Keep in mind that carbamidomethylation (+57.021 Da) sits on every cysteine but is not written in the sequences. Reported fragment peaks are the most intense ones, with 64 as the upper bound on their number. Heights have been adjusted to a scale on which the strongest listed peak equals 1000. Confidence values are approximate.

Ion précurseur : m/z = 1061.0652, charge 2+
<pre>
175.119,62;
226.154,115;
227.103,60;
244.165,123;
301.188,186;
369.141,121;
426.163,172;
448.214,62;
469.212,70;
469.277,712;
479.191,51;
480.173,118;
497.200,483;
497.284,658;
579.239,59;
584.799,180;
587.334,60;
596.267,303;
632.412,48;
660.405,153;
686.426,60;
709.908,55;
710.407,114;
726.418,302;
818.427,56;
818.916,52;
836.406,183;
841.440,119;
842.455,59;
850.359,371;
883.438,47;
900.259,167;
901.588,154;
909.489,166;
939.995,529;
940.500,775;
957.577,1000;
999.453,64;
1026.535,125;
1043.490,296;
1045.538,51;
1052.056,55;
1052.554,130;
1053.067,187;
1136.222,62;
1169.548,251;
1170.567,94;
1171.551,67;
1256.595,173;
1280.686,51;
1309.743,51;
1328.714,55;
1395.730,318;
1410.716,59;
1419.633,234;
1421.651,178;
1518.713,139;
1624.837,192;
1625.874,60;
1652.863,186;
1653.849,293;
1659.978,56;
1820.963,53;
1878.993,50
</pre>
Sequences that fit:
  LEPKEESPTRIN(+0.98)GSIPAGPK: 0.85
Mods: deamidation on N12
Mass error: +2.1 ppm
Matched intensity: 36%
Bond coverage: 7 of 19
Protein: NAD-dependent protein deacylase sirtuin-6 (SIRT6, Q8N6T7)
Position in protein: 297-316
Species: Homo sapiens
Order taken from the database: L1-E2, P3-K4, E5-I11, G13-I15, P16-A17, P19-K20
Peaks accounted for:
<pre>
175.119,62 = ?;
226.154,115 = y2-H2O+;
227.103,60 = ?;
244.165,123 = y2+;
301.188,186 = y3+;
369.141,121 = ?;
426.163,172 = ?;
448.214,62 = ?;
469.212,70 = ?;
469.277,712 = y5+;
479.191,51 = ?;
480.173,118 = ?;
497.200,483 = ?;
497.284,658 = ?;
579.239,59 = ?;
584.799,180 = ?;
587.334,60 = ?;
596.267,303 = ?;
632.412,48 = ?;
660.405,153 = ?;
686.426,60 = ?;
709.908,55 = ?;
710.407,114 = ?;
726.418,302 = y8+;
818.427,56 = b15-NH3++;
818.916,52 = y16-NH3++;
836.406,183 = ?;
841.440,119 = y9+;
842.455,59 = ?;
850.359,371 = ?;
883.438,47 = ?;
900.259,167 = ?;
901.588,154 = ?;
909.489,166 = ?;
939.995,529 = y18++;
940.500,775 = y18++ isotope;
957.577,1000 = ?;
999.453,64 = ?;
1026.535,125 = ?;
1043.490,296 = ?;
1045.538,51 = ?;
1052.056,55 = parent-H2O++;
1052.554,130 = parent-NH3++;
1053.067,187 = ?;
1136.222,62 = ?;
1169.548,251 = ?;
1170.567,94 = ?;
1171.551,67 = ?;
1256.595,173 = ?;
1280.686,51 = b11+;
1309.743,51 = ?;
1328.714,55 = ?;
1395.730,318 = b12+;
1410.716,59 = ?;
1419.633,234 = ?;
1421.651,178 = ?;
1518.713,139 = ?;
1624.837,192 = ?;
1625.874,60 = ?;
1652.863,186 = b15+;
1653.849,293 = y16+;
1659.978,56 = ?;
1820.963,53 = b17+;
1878.993,50 = y18+
</pre>

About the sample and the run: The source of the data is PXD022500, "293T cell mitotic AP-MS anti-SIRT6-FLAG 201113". Species sampled: Homo sapiens. The sample: strain: HEK293T; material: cells; treatment: paclitaxel (mitotic arrest); time: mitosis; medium: DMEM with 10% fetal bovine serum; extract: anti-FLAG immunoprecipitation, in-gel digest. Protein cleavage by trypsin. Recorded with HCD fragmentation (instrument: Q Exactive HF).